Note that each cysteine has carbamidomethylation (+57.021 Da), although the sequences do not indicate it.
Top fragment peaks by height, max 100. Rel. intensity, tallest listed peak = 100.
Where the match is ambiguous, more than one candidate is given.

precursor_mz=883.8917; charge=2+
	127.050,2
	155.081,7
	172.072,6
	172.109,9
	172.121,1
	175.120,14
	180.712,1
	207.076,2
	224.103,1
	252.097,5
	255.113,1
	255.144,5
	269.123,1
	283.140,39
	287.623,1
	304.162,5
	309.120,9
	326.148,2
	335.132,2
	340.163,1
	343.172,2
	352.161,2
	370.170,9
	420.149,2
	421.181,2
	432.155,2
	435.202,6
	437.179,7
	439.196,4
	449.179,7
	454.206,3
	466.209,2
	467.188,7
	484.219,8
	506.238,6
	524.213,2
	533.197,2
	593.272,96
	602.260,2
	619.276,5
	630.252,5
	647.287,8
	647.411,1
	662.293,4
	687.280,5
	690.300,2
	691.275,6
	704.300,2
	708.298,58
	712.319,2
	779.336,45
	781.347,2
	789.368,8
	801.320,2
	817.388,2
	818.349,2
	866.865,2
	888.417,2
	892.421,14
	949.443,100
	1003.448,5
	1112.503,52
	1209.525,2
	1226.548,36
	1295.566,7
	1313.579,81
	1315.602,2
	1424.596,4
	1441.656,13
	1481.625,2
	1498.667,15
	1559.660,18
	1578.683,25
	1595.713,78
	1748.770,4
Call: GNPGQSNYGLAN(+0.98)SAMER - 0.99
Chemical formula: C71H111N23O28S | Bonds covered: 15 of 16 | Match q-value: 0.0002
Explained peaks:
m/z 949.443: y9+
m/z 593.272: y5+
m/z 1313.579: y12+
m/z 1595.713: y15+
m/z 708.298: y6+
m/z 1112.503: y10+
m/z 779.336: y7+
m/z 283.140: PGQ internal
m/z 1226.548: y11+
m/z 1578.683: y15-NH3+
m/z 1498.667: y14+
m/z 175.120: y1+
m/z 892.421: y8+
m/z 1441.656: y13+
m/z 309.120: b4-NH3+
m/z 370.170: PGQS internal
m/z 484.219: PGQSN internal
m/z 437.179: b5-NH3+
m/z 155.081: PG internal
m/z 1295.566: y12-H2O+
m/z 506.238: y4+
m/z 435.202: y3+
m/z 172.072: b2+
m/z 691.275: y6-NH3+
m/z 252.097: b3-NH3+
m/z 304.162: y2+
m/z 1424.596: y13-NH3+
m/z 454.206: b5+
m/z 524.213: b6-NH3+
m/z 712.319: y13-H2O++
m/z 1481.625: y14-NH3+
m/z 801.320: b8-NH3+
m/z 1209.525: y11-NH3+
m/z 818.349: b8+
m/z 326.148: b4+
m/z 269.123: b3+

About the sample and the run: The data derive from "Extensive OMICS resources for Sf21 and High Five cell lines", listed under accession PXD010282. The study covers Spodoptera frugiperda and Trichoplusia ni. Experimental condition: strain: High Five; material: cells; extract: tryptic peptides, high pH reversed-phase prefractionated; method: MaxQuant Andromeda peak list, HCD FTMS. Proteolytic enzyme: trypsin. The software merged each recognised isotope cluster into one peak at charge 1.